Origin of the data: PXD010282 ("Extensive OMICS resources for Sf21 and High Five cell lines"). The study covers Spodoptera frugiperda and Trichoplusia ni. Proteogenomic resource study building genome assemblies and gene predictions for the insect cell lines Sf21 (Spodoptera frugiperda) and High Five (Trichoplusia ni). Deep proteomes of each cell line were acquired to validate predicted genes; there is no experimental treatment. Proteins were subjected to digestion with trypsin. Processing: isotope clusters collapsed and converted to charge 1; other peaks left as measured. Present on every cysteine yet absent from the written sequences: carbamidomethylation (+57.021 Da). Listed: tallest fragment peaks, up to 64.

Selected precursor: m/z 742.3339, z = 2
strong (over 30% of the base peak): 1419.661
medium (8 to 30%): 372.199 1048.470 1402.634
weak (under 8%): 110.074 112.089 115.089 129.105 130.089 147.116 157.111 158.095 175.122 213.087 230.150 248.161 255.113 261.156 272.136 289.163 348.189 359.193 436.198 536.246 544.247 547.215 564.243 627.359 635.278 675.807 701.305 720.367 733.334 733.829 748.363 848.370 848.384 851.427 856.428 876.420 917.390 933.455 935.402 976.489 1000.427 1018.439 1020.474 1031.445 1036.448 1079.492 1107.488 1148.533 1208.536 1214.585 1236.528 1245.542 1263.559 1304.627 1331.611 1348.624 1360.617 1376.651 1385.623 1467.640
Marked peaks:
- y1 +R, 175.122
- y2 +N, 289.163
- y3 +M[+15.9949], 436.198
- b2 +RD, 272.136
- b4 +YE, 564.243
- b5 +A, 635.278
- b6 +L, 748.363
- b7 +Q, 876.420
- b9 +GD, 1048.470
- y1-NH3, 158.095
- y3-CH4SO, 372.199
- y5-CH4SO, 544.247
- y8-CH4SO, 856.428
- y10-CH4SO, 1148.533
- y11-CH4SO, 1263.559
- b2-NH3, 255.113
- b4-NH3, 547.215
- b9-NH3, 1031.445
- a4, 536.246
- a6, 720.367
- a9, 1020.474
- precursor-H2O++, 733.334
- precursor-NH3++, 733.829
Call: RDYEALQGDM[+15.9949]NR (confident)
Mods: oxidation on M10 | Error: +0.7 ppm | Bonds covered: 8 of 11 | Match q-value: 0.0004 | Neutral mass: 1482.653 Da | Residues whose order the peaks leave open: R1-D2, Y3-E4, G8-D9